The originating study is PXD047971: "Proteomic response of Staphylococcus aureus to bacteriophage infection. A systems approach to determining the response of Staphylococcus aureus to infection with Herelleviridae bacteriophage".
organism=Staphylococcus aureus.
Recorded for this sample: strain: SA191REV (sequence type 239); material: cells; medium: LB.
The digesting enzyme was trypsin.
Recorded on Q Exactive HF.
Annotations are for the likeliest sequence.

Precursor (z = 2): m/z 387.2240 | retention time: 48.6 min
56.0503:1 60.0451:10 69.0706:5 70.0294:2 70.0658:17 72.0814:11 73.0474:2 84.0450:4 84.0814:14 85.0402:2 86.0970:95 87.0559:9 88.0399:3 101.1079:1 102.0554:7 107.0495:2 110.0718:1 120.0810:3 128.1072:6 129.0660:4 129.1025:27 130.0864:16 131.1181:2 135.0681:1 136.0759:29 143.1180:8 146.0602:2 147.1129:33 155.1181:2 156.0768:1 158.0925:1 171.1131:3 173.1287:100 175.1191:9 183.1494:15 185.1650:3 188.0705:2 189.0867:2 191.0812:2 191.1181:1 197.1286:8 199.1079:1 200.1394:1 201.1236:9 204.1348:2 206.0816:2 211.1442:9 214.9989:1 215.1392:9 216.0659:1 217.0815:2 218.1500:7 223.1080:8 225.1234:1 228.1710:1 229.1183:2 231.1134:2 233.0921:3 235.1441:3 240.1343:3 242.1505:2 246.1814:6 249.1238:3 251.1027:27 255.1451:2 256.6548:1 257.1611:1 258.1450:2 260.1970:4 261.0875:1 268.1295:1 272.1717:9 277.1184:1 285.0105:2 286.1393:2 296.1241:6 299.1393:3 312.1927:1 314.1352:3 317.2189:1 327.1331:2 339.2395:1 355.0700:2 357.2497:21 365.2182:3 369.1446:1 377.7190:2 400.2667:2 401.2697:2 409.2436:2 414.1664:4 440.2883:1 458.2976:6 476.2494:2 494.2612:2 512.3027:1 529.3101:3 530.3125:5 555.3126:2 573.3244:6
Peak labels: 147.1129 (y1), 260.1970 (y2), 357.2497 (y3), 458.2976 (y4), 573.3244 (y5), 201.1236 (b2), 129.1025 (y1-18), 130.0864 (y1-17), 339.2395 (y3-18), 440.2883 (y4-18), 555.3126 (y5-18), 60.0451 (a1), 173.1287 (a2), 171.1131 (internal-TP-28), 183.1494 (internal-PI-28), 189.0867 (internal-DT-28), 199.1079 (internal-TP), 211.1442 (internal-PI), 217.0815 (internal-DT), 229.1183 (internal-LD), 296.1241 (internal-DTP-18), 312.1927 (internal-TPI), 314.1352 (internal-DTP), 70.0658 (Imm-P), 84.0814 (Imm-K-17), 86.0970 (Imm-L/I), 88.0399 (Imm-D), 101.1079 (Imm-K)
Putative peptide: SLDTPIK
Posterior probability: 99%
Theoretical neutral mass: 772.4331 Da
Explained intensity: 60%
Backbone bonds with an ion: 5 of 6
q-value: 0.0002
Precursor neutral mass: 772.433 Da